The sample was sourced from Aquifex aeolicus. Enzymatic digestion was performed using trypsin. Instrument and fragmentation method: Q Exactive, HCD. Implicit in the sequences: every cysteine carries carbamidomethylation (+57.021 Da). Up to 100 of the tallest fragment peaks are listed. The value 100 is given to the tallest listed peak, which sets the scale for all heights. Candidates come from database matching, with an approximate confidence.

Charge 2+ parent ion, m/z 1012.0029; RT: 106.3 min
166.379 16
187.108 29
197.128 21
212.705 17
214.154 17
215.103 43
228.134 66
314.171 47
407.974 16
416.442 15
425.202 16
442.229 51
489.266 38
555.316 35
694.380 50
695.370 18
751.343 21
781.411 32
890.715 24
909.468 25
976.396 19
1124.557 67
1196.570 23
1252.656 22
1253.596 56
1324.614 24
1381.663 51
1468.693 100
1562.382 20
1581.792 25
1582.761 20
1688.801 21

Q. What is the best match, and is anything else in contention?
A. DVVQISGAEGGTGASPYSSIK
Estimated confidence: firm

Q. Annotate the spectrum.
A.
mz,ion
187.108,a2
215.103,b2
228.134,internal VQ
314.171,b3
425.202,b4-NH3
442.229,b4
555.316,b5
694.380,y6
781.411,y7
909.468,y9
1124.557,y12
1253.596,y13
1381.663,y15
1468.693,y16
1581.792,y17

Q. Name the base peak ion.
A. Ion y16 is the peak at m/z 1468.693: the last 16 residues (SGAEGGTGASPYSSIK), charge 1+.